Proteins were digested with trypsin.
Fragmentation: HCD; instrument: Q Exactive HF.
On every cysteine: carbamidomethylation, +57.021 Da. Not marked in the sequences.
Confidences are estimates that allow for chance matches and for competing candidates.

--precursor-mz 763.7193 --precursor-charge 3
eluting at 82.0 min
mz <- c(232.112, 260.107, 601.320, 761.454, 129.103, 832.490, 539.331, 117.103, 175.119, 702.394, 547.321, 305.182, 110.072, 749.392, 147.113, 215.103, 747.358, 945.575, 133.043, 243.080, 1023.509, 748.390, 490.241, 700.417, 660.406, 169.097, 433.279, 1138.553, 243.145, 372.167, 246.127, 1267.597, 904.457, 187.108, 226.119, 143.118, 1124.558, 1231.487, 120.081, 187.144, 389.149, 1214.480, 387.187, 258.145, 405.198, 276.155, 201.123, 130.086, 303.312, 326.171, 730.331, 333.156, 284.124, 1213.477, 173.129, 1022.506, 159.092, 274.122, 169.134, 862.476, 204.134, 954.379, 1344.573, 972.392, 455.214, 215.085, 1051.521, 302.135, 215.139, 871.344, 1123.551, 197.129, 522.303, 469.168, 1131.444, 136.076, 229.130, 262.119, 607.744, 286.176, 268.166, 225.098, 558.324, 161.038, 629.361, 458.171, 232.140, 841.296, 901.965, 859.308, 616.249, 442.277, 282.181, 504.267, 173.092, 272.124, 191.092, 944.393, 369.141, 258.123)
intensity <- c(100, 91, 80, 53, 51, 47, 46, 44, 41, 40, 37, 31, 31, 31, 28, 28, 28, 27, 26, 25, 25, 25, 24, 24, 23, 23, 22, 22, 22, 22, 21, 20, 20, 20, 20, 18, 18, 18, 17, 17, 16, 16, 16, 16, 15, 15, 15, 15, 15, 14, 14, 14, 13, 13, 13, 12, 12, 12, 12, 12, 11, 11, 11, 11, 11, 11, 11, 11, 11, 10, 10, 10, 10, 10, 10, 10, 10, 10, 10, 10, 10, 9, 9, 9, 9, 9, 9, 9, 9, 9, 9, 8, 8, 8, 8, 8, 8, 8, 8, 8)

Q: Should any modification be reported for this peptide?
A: Nope.

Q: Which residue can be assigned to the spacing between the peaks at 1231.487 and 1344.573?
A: The residue mass of leucine or isoleucine (L/I) is 113.084, which matches the gap of 113.086.

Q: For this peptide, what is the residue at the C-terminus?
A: K = lysine.

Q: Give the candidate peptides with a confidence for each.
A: VCIDSEHSSDTLLATLNKTGK (99%)

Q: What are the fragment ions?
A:
147.113: y1
204.134: y2
305.182: y3
433.279: y4
547.321: y5
660.406: y6
761.454: y7
832.490: y8
945.575: y9
260.107: b2
1231.487: b11
616.249: b11²⁺
1344.573: b12
129.103: y1-H2O
130.086: y1-NH3
187.108: y2-NH3
629.361: y12-NH3²⁺
1213.477: b11-H2O
232.112: a2
268.166: internal-LAT-H2O
286.176: internal-LAT
389.149: internal-CID
469.168: internal-DSEH
110.072: imm. H
133.043: imm. C(cam)
1214.480: b11-H2O isotope
Likely interfering peptide: VDSTTCLFPVEEK (2+), giving b2 215.103, y2 276.155, b3 302.135, y3 405.198, y4 504.267, y5 601.320, y6 748.390